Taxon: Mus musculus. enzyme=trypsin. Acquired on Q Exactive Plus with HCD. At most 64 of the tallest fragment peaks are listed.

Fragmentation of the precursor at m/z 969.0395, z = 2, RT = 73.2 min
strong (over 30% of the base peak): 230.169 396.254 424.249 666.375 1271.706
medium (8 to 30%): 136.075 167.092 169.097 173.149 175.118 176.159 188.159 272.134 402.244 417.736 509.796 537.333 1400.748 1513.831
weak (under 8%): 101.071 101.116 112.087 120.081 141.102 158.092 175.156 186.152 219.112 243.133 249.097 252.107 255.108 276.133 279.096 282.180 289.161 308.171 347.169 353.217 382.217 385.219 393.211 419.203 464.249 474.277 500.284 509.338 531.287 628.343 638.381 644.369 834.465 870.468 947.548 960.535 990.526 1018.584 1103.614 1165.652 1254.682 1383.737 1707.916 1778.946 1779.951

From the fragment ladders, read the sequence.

The precursor has m/z 969.0395 and charge 2+, which gives a neutral mass of 1936.064 Da.

Here is the y series, read from the C-terminus and starting from water plus a proton (19.018):
y1 175.118: +156.100 = R
y2 289.161: +114.043 = N
y3 402.244: +113.083 = L/I
y4 531.287: +129.043 = E
y5 644.369: +113.082 = L/I
y? 990.526: +346.157 = an unread stretch
y? 1103.614: +113.088 = L/I
y? 1271.706: +168.092 = maybe A + P; order not shown
y? 1400.748: +129.042 = E
y? 1513.831: +113.083 = L/I
Step from the last y ion to MH+: 423.24 = H(+57.02) with the terminal +229.16

Start at 1.007 (a proton) and follow the b series from the N-terminus:
b1 424.249: +423.242 = H(+57.02) with the terminal +229.16
b2 537.333: +113.084 = L/I
b3 666.375: +129.042 = E
b5 834.465: +168.090 = maybe A + P; order not shown
b6 947.548: +113.083 = L/I
b7 1018.584: +71.036 = A
b8 1165.652: +147.068 = F

Between the cleavages of b 1165.652 and y 644.369, by the precursor mass: 128.06 = Q

The steps fix (+229.16)-H(+57.02)LE[gap 168.090]LAFQLELNR, where a mass stands for residues that they leave open. Leu and Ile weigh the same, so both are written L.

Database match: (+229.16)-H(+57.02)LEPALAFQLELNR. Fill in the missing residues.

- PA: calculated 168.090, observed 168.090
The peptide's calculated mass is 1936.073 Da.

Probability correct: 0.90
Ion assignments:
y_1 175.12
y_2 289.16
y_3 402.24
y_4 531.29
y_5 644.37
y_8 990.53
y_9 1103.61
y_11 1271.71
y_12 1400.75
y_13 1513.83
b_1 424.25
b_2 537.33
b_3 666.38
b_5 834.47
b_6 947.55
b_7 1018.58
b_7 2+ 509.80
b_8 1165.65
y_1-NH3 158.09
y_2-NH3 272.13
y_3-NH3 385.22
y_11-NH3 1254.68
a_1 396.25
a_2 509.34
a_3 638.38
p-NH3 2+ 960.54
int(PA-CO) 141.10
int(PA) 169.10
int(AF) 219.11
int(LE) 243.13
int(FQ) 276.13
int(PAL) 282.18
int(AFQ) 347.17
int(PALA) 353.22
int(PALAF) 500.28
int(PALAFQ) 628.34
Imm-Q 101.07
Imm-R-NH3 112.09
Imm-F 120.08
cleaved tag 230.17